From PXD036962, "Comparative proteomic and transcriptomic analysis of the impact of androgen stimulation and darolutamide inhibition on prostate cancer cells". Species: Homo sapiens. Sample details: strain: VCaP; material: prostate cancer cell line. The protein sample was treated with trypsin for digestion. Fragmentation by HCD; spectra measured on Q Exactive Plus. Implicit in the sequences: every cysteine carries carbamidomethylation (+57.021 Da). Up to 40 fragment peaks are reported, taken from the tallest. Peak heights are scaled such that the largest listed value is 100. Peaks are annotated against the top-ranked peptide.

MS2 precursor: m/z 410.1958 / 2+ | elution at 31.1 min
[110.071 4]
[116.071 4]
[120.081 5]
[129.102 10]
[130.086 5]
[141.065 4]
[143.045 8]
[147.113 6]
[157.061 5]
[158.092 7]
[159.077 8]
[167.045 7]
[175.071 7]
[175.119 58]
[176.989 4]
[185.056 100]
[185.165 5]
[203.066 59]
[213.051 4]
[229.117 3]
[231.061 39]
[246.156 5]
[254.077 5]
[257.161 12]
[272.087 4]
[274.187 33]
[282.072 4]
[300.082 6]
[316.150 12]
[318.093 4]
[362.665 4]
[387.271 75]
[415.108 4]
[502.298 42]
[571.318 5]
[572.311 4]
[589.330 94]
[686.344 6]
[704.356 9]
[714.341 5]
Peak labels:
y1 175.12
y2 274.19
y3 387.27
y4 502.30
y5 589.33
y6 704.36
b2 231.06
b3 318.09
y1-NH3 158.09
y2-NH3 257.16
y5-H2O 571.32
y6-H2O 686.34
b2-H2O 213.05
b3-H2O 300.08
b4-H2O 415.11
a2 203.07
internal DL 229.12
internal SDL 316.15
Match: DDSDLVR (99%)
Mods: none; Chemical formula: C32H54N10O15; Protein's organism: Homo sapiens; Observed mass: 818.377 Da; Stretches of unproven order: none